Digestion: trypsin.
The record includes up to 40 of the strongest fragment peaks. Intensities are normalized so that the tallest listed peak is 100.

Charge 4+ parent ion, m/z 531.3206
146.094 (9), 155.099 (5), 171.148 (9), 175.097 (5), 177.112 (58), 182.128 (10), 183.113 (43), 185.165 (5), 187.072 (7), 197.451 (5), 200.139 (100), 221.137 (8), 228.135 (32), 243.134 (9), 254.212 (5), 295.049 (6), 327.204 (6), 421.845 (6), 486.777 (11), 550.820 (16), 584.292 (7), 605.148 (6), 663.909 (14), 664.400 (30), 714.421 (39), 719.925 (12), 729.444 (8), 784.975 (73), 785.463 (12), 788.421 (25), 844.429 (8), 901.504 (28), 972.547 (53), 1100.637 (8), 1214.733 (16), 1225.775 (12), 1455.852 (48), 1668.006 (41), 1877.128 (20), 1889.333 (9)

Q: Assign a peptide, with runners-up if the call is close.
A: NIQVVLELLKALEENRLK, probability 0.99

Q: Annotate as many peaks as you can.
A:
* 200.139 = a2
* 228.135 = b2
* 243.134 = internal LE
* 327.204 = internal QVV
* 486.777 = y8++
* 550.820 = y9++
* 663.909 = y11++
* 719.925 = y12-NH3++
* 784.975 = y13++
* 788.421 = y6
* 901.504 = y7
* 972.547 = y8
* 1100.637 = y9
* 1455.852 = y12
* 1668.006 = y14
* 1877.128 = y16-H2O

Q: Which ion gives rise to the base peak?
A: The peak at m/z 200.139 belongs to a2, i.e. the first 2 residues (NI), charge 1+, minus CO.